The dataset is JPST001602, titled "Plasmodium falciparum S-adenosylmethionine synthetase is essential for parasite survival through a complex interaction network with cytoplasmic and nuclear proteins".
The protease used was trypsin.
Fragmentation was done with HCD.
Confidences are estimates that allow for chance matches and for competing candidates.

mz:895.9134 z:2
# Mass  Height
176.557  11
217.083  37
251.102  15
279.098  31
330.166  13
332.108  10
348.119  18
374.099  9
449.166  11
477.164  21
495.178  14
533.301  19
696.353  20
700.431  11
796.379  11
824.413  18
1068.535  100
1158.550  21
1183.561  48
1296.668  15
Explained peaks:
533.30  y5
696.35  y6
824.41  y7
1068.54  y9
1183.56  y10
1296.67  y11
279.10  b2
495.18  b4
348.12  b3-18
477.16  b4-18
251.10  a2
217.08  internal-SE
330.17  internal-SEI
332.11  internal-DSE
Suggested sequence: YDSEIDPFQYSEGLK
Match confidence: confident
Mods: none; Precursor error: +4.2 ppm; Bonds covered: 7 of 14; Stretches of unproven order: Y1-D2, S3-E4, P7-F8, S11-K15